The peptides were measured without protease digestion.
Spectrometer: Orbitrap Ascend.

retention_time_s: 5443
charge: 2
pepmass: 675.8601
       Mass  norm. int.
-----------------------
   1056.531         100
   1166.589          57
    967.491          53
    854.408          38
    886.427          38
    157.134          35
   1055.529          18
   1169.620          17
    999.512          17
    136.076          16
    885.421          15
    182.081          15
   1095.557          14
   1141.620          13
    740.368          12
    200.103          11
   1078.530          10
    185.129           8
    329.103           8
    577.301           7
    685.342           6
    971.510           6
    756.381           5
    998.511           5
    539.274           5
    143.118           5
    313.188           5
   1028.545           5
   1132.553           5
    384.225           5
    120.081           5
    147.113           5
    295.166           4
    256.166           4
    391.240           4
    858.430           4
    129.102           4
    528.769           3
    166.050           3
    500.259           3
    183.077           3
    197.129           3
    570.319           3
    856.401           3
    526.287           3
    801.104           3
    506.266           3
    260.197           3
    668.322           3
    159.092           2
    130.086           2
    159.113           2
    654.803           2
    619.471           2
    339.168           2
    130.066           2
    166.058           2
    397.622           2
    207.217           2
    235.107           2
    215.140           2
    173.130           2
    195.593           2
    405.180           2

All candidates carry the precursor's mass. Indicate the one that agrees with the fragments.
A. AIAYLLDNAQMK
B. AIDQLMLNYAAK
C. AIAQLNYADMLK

AIAQLNYADMLK, labeled C.

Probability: 0.99
Peaks accounted for:
1166.59,y10
967.49,y8
854.41,y7
157.13,a2
136.08,imm. Y
1095.56,y9
740.37,y6
200.10,internal AQ
1078.53,y9-NH3
185.13,b2
577.30,y5
539.27,y9-H2O(2+)
313.19,internal IAQ
384.23,b4
147.11,y1
256.17,b3
391.24,y3
129.10,y1-H2O
506.27,y4
260.20,y2
130.09,y1-NH3
235.11,internal YA